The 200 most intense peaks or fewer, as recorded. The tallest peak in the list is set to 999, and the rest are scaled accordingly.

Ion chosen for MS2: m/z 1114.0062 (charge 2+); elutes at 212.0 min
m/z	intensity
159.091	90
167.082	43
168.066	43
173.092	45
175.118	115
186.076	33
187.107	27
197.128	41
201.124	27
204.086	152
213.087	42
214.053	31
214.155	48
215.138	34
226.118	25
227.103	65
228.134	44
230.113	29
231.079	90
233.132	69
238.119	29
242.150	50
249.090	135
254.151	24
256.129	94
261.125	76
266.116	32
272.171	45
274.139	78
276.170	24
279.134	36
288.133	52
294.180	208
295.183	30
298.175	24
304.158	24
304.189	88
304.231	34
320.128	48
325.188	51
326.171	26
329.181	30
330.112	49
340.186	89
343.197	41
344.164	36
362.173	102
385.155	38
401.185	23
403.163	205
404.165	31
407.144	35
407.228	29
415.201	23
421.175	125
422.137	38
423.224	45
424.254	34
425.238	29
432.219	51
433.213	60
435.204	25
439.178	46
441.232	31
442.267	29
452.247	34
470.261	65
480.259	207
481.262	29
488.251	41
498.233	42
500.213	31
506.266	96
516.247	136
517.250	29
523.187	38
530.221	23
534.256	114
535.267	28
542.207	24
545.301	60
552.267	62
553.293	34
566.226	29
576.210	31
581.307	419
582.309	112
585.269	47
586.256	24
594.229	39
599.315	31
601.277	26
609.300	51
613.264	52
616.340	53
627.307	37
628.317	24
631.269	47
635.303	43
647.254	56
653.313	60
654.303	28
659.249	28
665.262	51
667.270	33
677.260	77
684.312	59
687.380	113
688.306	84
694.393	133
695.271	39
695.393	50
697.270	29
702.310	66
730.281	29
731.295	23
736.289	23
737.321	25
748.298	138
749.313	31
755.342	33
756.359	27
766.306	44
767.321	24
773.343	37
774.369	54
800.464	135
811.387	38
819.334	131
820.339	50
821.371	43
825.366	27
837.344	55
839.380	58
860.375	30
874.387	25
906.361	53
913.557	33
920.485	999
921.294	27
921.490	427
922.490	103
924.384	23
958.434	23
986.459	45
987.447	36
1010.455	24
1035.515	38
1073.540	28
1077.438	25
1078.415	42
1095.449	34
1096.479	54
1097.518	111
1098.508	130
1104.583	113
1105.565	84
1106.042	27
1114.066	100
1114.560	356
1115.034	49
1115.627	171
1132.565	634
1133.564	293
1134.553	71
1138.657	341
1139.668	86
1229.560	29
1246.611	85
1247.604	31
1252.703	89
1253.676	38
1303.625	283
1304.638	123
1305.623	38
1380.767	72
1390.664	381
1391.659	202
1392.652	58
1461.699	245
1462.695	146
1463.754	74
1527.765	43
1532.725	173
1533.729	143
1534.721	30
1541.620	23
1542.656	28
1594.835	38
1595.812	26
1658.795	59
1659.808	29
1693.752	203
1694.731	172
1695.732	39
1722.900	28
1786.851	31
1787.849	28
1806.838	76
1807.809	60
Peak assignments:
294.180 y2
480.259 y3
581.307 y4
694.393 y5
920.485 y7
1035.515 y8
1132.565 y9
1246.611 y10
1303.625 y11
1390.664 y12
1461.699 y13
1532.725 y14
1693.752 y15
1806.838 y16
173.092 b2
274.139 b3
421.175 b4
534.256 b5
695.271 b6
766.306 b7
837.344 b8
924.384 b9
1095.449 b11
276.170 y2-H2O
256.129 b3-H2O
403.163 b4-H2O
470.261 b5-CH4SO
516.247 b5-H2O
677.260 b6-H2O
702.310 b7-CH4SO
748.298 b7-H2O
773.343 b8-CH4SO
819.334 b8-H2O
860.375 b9-CH4SO
906.361 b9-H2O
1077.438 b11-H2O
1078.415 b11-NH3
506.266 a5
197.128 internal-IT-H2O
213.087 internal-PD
215.138 internal-IT
227.103 internal-PE
230.113 internal-AAS
231.079 internal-TM[+15.9949]-H2O
233.132 internal-M[+15.9949]L-CO
249.090 internal-TM[+15.9949]
261.125 internal-M[+15.9949]L
288.133 internal-TW
320.128 internal-ATM[+15.9949]
340.186 internal-PEI
344.164 internal-TM[+15.9949]L-H2O
362.173 internal-TM[+15.9949]L
422.137 internal-M[+15.9949]LC[+58.0055]
433.213 internal-ATM[+15.9949]L
435.204 internal-TWF
439.178 internal-PDPE
441.232 internal-PEIT
523.187 internal-TM[+15.9949]LC[+58.0055]
552.267 internal-PDPEI
653.313 internal-PDPEIT
159.091 imm. W
295.183 y2 iso1
404.165 b4-H2O iso1
481.262 y3 iso1
517.250 b5-H2O iso1
582.309 y4 iso1
695.393 y5 iso1
820.339 b8-H2O iso1
921.490 y7 iso1
922.490 y7 iso2
1133.564 y9 iso1
1247.604 y10 iso1
1304.638 y11 iso1
1391.659 y12 iso1
1392.652 y12 iso2
1462.695 y13 iso1
1533.729 y14 iso1
1534.721 y14 iso2
Suggested sequence: TATM[+15.9949]LC[+58.0055]AASGNPDPEITWFK
Reliability: secure, 99%
Modifications: oxidation on M4 and carboxymethylation on C6; Theoretical neutral mass: 2225.9973 Da; Mass error: +0.2 ppm; Matched intensity: 59%; Precursor neutral mass: 2225.998 Da; Residues whose order the peaks leave open: T1-A2, P14-E15, F19-K20

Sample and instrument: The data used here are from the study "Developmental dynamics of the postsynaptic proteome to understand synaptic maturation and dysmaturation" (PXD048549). Species listed for the study: Callithrix jacchus and Mus musculus. The sample: health: normal; time: adult; extract: postsynaptic density fraction. For digestion, trypsin was used. Acquisition details: instrument Q Exactive HF-X, fragmentation HCD.